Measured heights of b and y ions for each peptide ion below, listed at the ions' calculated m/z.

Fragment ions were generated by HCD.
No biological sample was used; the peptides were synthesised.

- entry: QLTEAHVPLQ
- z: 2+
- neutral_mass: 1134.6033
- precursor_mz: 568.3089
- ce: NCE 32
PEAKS
147.076,999 y1|242.150,120 b2|260.160,190 y2|343.198,20 b3|357.213,579 y3
456.282,80 y4|543.277,20 b5|593.341,20 y5|680.336,100 b6|779.405,100 b7
793.420,20 y7|894.468,130 y8|989.541,30 b9
END

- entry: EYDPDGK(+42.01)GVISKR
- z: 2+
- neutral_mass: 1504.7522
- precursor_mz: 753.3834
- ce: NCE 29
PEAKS
175.119,50 y1|293.113,10 b2|390.246,110 y3|408.140,20 b3|443.777,100 y8²⁺
501.291,10 y9²⁺|503.330,70 y4|549.817,999 y10²⁺|602.398,30 y5|607.330,180 y11²⁺
659.420,150 y6|688.862,60 y12²⁺|829.525,30 y7|847.347,10 b7|886.547,130 y8
1001.574,50 y9|1098.627,230 y10|1213.654,50 y11
END

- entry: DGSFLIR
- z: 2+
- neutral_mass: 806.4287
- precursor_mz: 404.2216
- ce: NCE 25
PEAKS
173.056,300 b2|175.119,210 y1|260.088,210 b3|274.681,110 y4²⁺|288.203,440 y2
318.197,50 y5²⁺|401.287,999 y3|407.156,20 b4|520.240,20 b5|548.355,859 y4
635.388,480 y5|692.409,70 y6
END